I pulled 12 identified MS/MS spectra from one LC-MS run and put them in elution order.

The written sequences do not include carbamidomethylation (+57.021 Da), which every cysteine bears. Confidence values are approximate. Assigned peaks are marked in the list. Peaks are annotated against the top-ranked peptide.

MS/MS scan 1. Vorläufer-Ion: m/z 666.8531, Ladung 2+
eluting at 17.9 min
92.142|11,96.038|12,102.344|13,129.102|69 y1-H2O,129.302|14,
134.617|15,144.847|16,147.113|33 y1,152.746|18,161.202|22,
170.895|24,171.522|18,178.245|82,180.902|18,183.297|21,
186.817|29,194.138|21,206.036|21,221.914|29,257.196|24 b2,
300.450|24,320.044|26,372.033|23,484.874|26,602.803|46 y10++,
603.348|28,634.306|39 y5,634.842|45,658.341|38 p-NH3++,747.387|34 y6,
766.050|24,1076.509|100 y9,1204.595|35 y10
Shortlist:
1. KKAEEITQEEK (99%)
Modified residues: none; Precursor neutral mass: 1331.692 Da; Stretches of unproven order: A3-E5, T7-E10

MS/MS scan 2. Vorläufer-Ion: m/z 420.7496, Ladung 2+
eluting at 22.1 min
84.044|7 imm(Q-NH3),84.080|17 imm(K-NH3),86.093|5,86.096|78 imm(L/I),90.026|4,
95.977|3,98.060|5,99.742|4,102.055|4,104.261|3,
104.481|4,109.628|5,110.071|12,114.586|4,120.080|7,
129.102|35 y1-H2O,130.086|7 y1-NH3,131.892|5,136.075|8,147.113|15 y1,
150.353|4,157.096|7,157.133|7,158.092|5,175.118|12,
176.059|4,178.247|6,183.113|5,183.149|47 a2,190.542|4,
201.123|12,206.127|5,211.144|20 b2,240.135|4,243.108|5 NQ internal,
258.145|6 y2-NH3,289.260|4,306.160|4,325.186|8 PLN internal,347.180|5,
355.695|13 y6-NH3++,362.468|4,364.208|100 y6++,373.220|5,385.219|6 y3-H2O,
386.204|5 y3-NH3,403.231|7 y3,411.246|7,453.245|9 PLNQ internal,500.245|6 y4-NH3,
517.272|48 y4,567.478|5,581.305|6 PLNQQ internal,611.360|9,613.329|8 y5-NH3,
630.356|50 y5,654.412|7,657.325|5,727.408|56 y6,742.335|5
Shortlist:
1. LPLNQQK (98%)
Modified residues: none; Precursor neutral mass: 839.485 Da; Stretches of unproven order: none

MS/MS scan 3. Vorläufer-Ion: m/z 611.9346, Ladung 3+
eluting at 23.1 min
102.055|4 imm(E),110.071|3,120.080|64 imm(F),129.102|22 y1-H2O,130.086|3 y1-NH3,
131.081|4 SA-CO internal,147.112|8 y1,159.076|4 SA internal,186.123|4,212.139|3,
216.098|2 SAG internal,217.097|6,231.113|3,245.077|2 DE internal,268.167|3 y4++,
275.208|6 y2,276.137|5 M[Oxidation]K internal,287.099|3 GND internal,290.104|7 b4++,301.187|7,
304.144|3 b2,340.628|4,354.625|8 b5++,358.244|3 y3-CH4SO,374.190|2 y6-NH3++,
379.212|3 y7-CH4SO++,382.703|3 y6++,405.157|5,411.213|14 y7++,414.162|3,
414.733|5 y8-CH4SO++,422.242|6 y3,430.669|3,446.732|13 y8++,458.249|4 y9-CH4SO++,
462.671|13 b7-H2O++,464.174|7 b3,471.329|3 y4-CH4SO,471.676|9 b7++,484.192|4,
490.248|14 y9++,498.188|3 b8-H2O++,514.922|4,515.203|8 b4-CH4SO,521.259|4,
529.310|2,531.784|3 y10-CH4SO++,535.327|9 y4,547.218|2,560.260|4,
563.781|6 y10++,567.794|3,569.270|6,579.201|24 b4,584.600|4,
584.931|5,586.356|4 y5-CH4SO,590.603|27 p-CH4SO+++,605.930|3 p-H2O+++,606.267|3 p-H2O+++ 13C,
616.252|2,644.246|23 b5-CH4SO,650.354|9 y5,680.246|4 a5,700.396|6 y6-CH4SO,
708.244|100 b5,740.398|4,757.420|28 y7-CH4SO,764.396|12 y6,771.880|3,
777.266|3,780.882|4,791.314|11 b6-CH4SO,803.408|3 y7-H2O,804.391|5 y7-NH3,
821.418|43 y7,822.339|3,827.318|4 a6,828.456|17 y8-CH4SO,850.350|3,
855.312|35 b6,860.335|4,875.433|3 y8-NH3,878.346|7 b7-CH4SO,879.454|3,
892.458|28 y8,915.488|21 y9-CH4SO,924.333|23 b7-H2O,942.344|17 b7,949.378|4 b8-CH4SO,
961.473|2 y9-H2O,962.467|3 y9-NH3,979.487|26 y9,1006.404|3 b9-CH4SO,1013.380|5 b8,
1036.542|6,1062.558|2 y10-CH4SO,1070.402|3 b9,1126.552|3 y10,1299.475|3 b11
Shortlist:
1. RM[Oxidation]CDEFSAGNDLM[Oxidation]KK (99%)
Modified residues: oxidation on M2 and oxidation on M13; Precursor neutral mass: 1832.782 Da; Stretches of unproven order: R1-M2

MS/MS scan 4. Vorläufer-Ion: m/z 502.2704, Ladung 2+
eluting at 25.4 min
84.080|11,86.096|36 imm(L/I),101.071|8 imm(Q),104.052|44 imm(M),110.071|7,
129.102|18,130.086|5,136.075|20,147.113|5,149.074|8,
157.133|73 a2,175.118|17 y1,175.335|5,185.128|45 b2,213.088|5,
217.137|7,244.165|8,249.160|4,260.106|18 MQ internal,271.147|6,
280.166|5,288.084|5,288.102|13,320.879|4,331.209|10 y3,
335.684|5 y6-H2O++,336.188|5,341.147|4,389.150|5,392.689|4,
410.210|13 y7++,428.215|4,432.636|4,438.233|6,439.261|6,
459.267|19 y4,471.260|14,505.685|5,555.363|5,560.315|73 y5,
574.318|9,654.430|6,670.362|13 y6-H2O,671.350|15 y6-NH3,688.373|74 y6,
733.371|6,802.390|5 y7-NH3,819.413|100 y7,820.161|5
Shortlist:
1. ALMQTQGVR (99%)
Modified residues: none; Precursor neutral mass: 1002.526 Da; Stretches of unproven order: A1-L2, G7-V8

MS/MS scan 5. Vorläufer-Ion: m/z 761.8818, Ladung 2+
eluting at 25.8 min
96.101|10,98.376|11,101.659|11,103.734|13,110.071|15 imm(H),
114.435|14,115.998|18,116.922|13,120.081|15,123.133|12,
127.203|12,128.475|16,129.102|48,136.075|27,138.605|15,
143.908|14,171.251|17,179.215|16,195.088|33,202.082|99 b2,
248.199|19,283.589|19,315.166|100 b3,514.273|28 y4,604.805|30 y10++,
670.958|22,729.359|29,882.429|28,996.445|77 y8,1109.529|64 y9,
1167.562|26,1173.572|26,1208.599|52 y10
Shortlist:
1. SNIVIDETHNPQR (90%)
Modified residues: none; Precursor neutral mass: 1521.749 Da; Stretches of unproven order: S1-N2, D6-H9, N10-R13

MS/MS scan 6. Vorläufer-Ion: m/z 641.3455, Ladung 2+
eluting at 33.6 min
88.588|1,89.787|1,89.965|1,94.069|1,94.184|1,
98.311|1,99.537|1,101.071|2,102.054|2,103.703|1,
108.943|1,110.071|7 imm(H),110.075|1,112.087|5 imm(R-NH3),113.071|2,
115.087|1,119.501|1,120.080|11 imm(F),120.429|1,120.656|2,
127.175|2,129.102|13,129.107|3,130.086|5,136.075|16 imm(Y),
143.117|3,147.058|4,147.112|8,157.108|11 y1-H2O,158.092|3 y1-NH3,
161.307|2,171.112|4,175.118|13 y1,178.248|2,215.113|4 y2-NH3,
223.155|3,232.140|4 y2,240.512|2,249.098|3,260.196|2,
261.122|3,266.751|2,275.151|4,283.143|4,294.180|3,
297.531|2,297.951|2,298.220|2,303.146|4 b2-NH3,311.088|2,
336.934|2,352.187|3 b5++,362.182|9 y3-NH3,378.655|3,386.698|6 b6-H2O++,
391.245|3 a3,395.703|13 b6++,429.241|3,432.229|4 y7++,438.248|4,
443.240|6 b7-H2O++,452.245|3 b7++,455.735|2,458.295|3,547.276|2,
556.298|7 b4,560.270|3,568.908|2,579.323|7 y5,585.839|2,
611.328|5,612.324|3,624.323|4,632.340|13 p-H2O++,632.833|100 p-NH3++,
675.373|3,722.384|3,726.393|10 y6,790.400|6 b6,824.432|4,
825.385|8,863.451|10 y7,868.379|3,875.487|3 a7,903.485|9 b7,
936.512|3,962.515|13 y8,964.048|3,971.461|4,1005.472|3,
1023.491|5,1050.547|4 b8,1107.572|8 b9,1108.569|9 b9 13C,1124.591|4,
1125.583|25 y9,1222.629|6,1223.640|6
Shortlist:
1. RYVHFSIFGR (99%)
Modified residues: none; Precursor neutral mass: 1280.676 Da; Stretches of unproven order: none

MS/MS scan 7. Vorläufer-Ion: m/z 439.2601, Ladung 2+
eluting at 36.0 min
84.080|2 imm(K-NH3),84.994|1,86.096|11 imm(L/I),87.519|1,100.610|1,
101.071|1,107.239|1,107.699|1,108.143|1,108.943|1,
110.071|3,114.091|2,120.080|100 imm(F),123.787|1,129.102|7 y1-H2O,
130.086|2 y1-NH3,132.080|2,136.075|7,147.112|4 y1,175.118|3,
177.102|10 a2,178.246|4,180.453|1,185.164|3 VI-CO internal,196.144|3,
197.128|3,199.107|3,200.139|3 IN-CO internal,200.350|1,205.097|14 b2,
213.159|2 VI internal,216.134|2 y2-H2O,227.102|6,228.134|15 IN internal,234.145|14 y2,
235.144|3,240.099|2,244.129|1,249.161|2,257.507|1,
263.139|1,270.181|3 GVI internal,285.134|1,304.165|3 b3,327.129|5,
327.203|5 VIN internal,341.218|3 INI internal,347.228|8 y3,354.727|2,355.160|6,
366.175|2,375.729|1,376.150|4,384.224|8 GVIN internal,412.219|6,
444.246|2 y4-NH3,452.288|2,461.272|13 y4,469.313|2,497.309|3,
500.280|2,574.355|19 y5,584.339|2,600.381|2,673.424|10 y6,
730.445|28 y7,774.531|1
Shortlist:
1. FGVINISK (99%)
Modified residues: none; From protein: Glucose-6-phosphate isomerase (pgi, A0A2G9IE43); Residues: 135-142; Precursor neutral mass: 876.506 Da; Stretches of unproven order: none

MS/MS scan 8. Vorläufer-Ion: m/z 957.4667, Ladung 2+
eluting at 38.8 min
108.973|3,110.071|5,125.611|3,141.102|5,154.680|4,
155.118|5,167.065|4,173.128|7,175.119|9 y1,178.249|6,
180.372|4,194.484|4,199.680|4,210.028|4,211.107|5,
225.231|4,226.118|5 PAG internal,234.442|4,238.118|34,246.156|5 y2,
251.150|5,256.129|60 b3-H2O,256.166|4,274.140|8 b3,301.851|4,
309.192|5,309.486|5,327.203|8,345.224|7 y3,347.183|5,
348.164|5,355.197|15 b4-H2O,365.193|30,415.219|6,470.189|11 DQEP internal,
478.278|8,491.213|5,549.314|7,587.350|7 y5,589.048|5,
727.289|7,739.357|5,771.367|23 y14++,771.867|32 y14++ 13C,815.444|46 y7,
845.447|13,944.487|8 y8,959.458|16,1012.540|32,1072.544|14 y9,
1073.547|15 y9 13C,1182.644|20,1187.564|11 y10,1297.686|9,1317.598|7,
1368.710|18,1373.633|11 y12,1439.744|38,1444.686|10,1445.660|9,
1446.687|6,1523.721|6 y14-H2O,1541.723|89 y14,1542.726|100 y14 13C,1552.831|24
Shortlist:
1. ATTVPAGEDQEPMLEVAR (99%)
Modified residues: none; Precursor neutral mass: 1912.919 Da; Stretches of unproven order: A1-T3, P5-A6, G7-E8, P12-M13, L14-E15

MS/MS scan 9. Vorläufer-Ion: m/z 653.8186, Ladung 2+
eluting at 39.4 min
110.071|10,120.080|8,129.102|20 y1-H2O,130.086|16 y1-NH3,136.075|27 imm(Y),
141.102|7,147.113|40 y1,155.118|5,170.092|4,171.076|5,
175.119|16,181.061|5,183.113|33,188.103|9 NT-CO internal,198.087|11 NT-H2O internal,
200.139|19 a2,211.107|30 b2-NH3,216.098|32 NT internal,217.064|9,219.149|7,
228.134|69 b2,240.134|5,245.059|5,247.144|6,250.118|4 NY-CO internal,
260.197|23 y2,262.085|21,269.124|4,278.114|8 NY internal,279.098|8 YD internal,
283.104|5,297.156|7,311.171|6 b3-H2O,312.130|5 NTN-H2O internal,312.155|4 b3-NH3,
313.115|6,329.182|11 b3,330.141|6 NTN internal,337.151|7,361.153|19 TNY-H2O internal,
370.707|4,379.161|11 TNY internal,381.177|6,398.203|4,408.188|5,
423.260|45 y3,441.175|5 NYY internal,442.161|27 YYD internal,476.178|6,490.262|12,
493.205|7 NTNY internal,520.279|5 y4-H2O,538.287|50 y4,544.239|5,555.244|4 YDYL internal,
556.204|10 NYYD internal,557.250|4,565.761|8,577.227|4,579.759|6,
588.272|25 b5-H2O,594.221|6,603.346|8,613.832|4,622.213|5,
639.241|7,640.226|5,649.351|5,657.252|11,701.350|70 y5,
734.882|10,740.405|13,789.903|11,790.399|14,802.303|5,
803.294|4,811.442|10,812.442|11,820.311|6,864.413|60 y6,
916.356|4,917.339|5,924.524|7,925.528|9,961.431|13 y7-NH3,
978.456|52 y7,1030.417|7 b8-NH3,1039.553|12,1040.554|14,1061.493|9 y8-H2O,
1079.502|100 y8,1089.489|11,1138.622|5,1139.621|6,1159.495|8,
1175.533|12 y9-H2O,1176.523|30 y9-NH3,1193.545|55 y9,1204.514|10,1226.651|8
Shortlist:
1. INTNYYDYLK (99%)
Modified residues: none; Precursor neutral mass: 1305.623 Da; Stretches of unproven order: none

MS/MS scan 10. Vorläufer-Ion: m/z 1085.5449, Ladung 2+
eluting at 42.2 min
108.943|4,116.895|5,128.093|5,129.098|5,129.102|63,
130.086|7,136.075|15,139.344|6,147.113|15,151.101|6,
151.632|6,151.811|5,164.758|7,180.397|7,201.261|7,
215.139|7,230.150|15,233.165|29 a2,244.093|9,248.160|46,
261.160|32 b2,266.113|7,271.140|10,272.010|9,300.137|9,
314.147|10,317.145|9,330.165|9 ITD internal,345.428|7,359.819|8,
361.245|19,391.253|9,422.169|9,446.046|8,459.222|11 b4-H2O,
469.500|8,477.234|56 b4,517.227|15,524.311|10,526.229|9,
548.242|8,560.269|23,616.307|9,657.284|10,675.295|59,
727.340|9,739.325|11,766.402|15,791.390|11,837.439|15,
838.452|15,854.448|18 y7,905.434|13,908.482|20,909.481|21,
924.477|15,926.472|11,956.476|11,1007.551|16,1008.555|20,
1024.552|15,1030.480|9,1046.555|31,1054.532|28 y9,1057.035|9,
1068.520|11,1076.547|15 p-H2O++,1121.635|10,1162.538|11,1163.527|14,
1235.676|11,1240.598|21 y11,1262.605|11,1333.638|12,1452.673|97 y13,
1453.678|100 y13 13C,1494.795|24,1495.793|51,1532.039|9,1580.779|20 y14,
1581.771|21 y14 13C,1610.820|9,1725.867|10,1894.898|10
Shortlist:
1. FITDIKPDADAEFAKFEGR (90%)
Modified residues: none; Precursor neutral mass: 2169.075 Da; Stretches of unproven order: F1-I2, T3-D4, P7-D8, A9-D10, A11-E12, F13-R19

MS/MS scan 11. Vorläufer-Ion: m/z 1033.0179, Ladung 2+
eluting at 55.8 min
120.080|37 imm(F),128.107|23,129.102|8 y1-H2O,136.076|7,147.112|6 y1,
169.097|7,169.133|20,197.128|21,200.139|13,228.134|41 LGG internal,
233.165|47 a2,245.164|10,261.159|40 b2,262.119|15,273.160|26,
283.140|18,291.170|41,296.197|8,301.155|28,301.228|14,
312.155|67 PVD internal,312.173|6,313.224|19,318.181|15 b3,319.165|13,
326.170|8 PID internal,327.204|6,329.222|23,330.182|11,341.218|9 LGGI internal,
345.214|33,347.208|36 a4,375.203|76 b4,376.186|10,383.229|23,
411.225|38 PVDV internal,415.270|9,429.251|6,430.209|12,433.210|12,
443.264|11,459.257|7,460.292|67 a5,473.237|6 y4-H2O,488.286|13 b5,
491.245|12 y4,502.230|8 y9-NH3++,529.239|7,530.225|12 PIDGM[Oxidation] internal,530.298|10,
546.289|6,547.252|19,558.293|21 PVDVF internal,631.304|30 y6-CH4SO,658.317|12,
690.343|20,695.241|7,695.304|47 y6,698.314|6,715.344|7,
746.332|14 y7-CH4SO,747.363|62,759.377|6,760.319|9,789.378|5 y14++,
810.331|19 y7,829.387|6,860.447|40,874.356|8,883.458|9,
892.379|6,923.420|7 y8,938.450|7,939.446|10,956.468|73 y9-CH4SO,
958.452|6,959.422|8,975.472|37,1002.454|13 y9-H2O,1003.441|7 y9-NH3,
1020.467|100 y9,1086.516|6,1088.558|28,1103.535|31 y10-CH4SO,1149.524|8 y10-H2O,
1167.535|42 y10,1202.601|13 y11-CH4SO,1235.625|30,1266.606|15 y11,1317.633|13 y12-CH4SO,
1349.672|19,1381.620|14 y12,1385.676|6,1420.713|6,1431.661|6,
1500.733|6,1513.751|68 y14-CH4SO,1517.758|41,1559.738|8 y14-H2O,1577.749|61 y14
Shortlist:
1. FLGGIPVDVFPIDGM[Oxidation]TENK (99%)
Modified residues: oxidation on M15; Precursor neutral mass: 2064.021 Da; Stretches of unproven order: F1-L2, P6-V7, G14-M15, T16-N18

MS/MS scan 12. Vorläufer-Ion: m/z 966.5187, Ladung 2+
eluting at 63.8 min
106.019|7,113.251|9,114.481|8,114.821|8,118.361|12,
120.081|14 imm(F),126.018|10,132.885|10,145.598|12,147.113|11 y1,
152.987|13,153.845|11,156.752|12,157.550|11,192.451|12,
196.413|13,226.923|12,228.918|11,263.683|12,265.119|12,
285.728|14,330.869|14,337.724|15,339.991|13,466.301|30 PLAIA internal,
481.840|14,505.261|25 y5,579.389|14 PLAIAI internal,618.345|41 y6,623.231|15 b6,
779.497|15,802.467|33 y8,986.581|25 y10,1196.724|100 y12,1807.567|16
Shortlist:
1. EGSSFDLPLAIAILGATEK (90%)
Modified residues: none; Precursor neutral mass: 1931.023 Da; Stretches of unproven order: E1-D6, P8-L9, A10-I11, A12-I13, G15-E18

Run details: Species: Prevotella intermedia ATCC 25611 = DSM 20706. Sample conditions: strain: ATCC 25611. Peptides were generated by digestion with trypsin. The mass spectrometer used for acquisition was Orbitrap Fusion Lumos.